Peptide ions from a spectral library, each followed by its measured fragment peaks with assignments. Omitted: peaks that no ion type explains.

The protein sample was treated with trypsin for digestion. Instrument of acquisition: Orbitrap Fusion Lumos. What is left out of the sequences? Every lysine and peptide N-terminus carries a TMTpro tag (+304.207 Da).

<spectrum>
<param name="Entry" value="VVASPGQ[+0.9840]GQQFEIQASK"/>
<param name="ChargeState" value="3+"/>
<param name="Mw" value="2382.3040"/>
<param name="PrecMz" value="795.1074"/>
<mass>120.081 186.087 242.149 248.139 249.123 276.134 277.117 284.123 305.214 314.145 341.145 360.222 376.287 387.166 390.202 404.282 405.175 451.319 469.203 503.350 538.351 574.387 597.261 609.388 633.423 643.408 661.419 719.434 720.420 737.446 815.493 850.530 916.545 944.533 961.560 979.570 1001.559 1101.620 1126.637 1129.614 1257.671 1533.781</mass>
<height>2.9 5.5 3.5 3.1 2.4 4.2 10.6 9.8 5.4 5.5 4.0 5.2 6.8 4.1 2.4 28.2 7.0 30.0 14.2 22.5 60.4 37.3 15.5 55.3 5.9 14.8 100.0 6.0 16.3 34.4 9.7 19.6 3.7 28.6 2.3 8.6 10.3 2.5 5.7 16.9 5.2 2.9</height>
<assignment>"imm(F)" "int. GQ" "int. IQ" "int. QF-CO" "int. FE-CO" "int. QF" "int. FE" "int. PGQ[+0.9840]" "whole tag" "int. GQQ" "int. PGQ[+0.9840]G" "y4-H2O++" "a1" "int. QFE-H2O" "int. FEI" "b1" "int. QFE" "y1" "int. PGQ[+0.9840]GQ" "b2" "y2" "b3" "int. PGQ[+0.9840]GQQ" "y3" "a4" "b4-H2O" "b4" "y4-H2O" "y4-NH3" "y4" "b6" "y5" "a7" "b7" "y6-H2O" "y6" "b8" "a9" "y7" "b9" "b10" "b12"</assignment>
</spectrum>
Certainty: 0.99

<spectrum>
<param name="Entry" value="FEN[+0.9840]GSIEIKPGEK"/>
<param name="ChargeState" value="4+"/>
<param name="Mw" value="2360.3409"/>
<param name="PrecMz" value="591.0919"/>
<mass>215.139 243.134 284.124 305.214 367.722 451.320 452.283 546.393 580.366 581.325 583.871 637.384 640.419 657.427 675.435 696.350 704.934 734.435 753.368 812.410 814.463 822.393 840.404 925.491 935.479 953.489 1082.531</mass>
<height>4.8 5.1 4.9 51.8 33.1 46.2 20.7 7.6 14.1 26.6 30.8 29.9 13.0 4.9 21.4 20.4 14.8 100.0 18.2 9.7 12.1 42.7 56.2 4.6 3.6 14.9 25.0</height>
<assignment>"int. IE-CO" "int. IE" "int. PGE" "whole tag" "y4++" "y1" "b1" "int. IK" "y2" "b2" "y5++" "y3" "y6++" "int. EIK-H2O" "int. EIK" "b3" "y7++" "y4" "b4" "a5" "b9++" "b5-H2O" "b5" "a6" "b6-H2O" "b6" "b7"</assignment>
</spectrum>
Certainty: 0.99

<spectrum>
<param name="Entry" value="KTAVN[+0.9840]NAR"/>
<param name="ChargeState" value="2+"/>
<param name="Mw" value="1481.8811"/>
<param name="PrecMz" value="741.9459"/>
<mass>246.156 343.172 360.199 475.227 504.836 733.428 746.382 838.555 909.595 1008.668 1123.692</mass>
<height>8.4 5.7 100.0 32.6 8.0 22.1 9.7 6.0 5.9 10.8 26.5</height>
<assignment>"y2" "y3-NH3" "y3" "y4" "b4++" "prec-NH3++" "y7" "b2" "b3" "b4" "b5"</assignment>
</spectrum>
Certainty: 0.99

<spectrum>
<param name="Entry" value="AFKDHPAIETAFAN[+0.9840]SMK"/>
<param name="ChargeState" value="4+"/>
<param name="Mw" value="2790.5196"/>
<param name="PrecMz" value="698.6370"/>
<mass>219.112 274.103 282.180 291.683 305.213 376.251 392.712 403.240 435.591 451.319 459.270 496.964 535.827 539.978 573.661 582.360 604.356 669.391 688.402 744.943 766.408 767.391 784.418 809.464 850.983 855.455 859.989 886.504 895.507 984.512 1002.522 1070.649 1073.555 1074.564 1174.614 1207.700</mass>
<height>3.3 2.2 3.7 3.6 5.8 3.1 2.1 34.6 13.6 51.2 80.2 32.9 51.3 46.9 21.0 38.2 100.0 31.8 16.8 10.7 2.9 2.5 47.9 13.2 12.3 28.6 6.3 6.4 10.0 2.0 10.0 5.4 2.5 2.5 1.8 3.3</height>
<assignment>"int. AF" "int. AN[+0.9840]S" "int. PAI" "y2++" "whole tag" "b1" "y4++" "b5+++" "b6+++" "y1" "b7+++" "b8+++" "b4++" "b9+++" "b10+++" "y2" "b5++" "y3" "b7++" "b8++" "y4-H2O" "y4-NH3" "y4" "b9++" "b10-H2O++" "y5" "b10++" "b11-H2O++" "b11++" "y6-H2O" "y6" "b4" "y7" "y7 iso1" "y8" "b5"</assignment>
</spectrum>
Certainty: 0.99